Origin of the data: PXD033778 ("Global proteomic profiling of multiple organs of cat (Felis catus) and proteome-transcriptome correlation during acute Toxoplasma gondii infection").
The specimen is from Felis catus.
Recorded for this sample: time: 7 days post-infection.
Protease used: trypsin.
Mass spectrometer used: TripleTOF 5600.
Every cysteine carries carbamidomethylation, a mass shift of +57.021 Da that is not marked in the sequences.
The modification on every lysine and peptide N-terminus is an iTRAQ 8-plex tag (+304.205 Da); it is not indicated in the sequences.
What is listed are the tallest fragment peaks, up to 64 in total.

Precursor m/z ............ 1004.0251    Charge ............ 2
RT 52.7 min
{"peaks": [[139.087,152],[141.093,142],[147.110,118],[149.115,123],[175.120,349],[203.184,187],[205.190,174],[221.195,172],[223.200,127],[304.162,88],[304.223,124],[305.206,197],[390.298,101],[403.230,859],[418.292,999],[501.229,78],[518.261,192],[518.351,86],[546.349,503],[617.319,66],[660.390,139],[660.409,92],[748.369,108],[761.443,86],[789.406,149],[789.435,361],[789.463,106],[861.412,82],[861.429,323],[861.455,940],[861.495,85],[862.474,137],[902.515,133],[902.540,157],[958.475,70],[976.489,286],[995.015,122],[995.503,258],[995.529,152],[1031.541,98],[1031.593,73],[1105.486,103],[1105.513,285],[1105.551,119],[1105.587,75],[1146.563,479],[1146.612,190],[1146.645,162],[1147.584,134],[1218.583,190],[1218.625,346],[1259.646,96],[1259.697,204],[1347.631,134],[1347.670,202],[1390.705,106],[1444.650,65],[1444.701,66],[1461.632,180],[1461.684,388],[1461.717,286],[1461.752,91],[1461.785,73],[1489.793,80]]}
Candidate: LQNEIEDLMVDVER
Match confidence: 0.99
Could also be: none found
Modified residues: only the fixed ones | Elemental formula: C78[13C]7H143N22[15N]O30S | Calculated monoisotopic mass: 2006.0297 Da | Explained intensity: 59%
Peak labels: y(1) +R at 175.12, y(2) +E at 304.16, y(3) +V at 403.23, y(4) +D at 518.26, y(5) +V at 617.32, y(6) +M at 748.37, y(7) +L at 861.46, y(8) +D at 976.49, y(9) +E at 1105.51, y(10) +I at 1218.58, y(11) +E at 1347.63, y(12) +N at 1461.68, b(1) +L at 418.29, b(2) +Q at 546.35, b(3) +N at 660.39, b(4) +E at 789.44, b(5) +I at 902.52, b(7) +ED at 1146.61, b(8) +L at 1259.70, b(9) +M at 1390.71, b(10) +V at 1489.79, y(4)-NH3 at 501.23, y(8)-H2O at 958.48, y(12)-NH3 at 1444.65, a(1) at 390.30, a(2) at 518.35, a(4) at 761.44, a(10) at 1461.79, parent-H2O++ at 995.02, parent-NH3++ at 995.50